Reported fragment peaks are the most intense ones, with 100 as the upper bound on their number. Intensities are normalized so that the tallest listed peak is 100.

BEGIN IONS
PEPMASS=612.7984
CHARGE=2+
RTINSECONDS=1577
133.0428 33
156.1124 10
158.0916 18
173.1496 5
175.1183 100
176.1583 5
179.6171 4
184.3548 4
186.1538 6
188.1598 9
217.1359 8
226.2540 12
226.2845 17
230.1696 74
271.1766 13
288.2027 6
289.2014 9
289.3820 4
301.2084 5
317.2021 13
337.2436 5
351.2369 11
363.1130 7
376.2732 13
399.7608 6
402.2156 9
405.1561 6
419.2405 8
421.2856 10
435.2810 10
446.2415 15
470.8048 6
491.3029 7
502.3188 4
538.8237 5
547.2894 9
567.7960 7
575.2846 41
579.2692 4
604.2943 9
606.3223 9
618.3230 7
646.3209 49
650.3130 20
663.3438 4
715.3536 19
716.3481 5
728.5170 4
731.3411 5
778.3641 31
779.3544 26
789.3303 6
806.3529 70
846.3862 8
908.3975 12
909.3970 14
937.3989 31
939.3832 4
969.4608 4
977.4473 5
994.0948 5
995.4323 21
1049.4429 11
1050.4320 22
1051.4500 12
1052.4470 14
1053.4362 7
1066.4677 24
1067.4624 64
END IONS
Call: [TMT6plex]-SEEAC[Carbamidomethyl]MLR [0.99]
Formula: C46[13C]4H86N13[15N]O17S2; Calculated mass: 1223.5841 Da; Precursor error: -1.5 ppm; Bond coverage: 7 of 7; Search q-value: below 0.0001; Neutral mass: 1223.582 Da
Annotation:
mz,ion
133.0428,immonium C(cam)
158.0916,y1-NH3
175.1183,y1
230.1696,intact tag
271.1766,y2-NH3
288.2027,y2
317.2021,b1
363.1130,AC[Carbamidomethyl]M internal
402.2156,y3-NH3
419.2405,y3
446.2415,b2
547.2894,a3
575.2846,b3
579.2692,y4
604.2943,parent-NH3^2+
646.3209,b4
650.3130,y5
779.3544,y6
806.3529,b5
908.3975,y7
909.3970,a6
937.3989,b6

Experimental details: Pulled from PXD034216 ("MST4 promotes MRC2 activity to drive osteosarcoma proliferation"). The sample under study is from Homo sapiens. Recorded for this sample: strain: SaOS-2; material: osteosarcoma cells; tmt mix: MST4 overexpression and empty vector control, three replicates each. Enzyme used for proteolysis: trypsin. The spectra come from Orbitrap Fusion, and fragmentation was by HCD.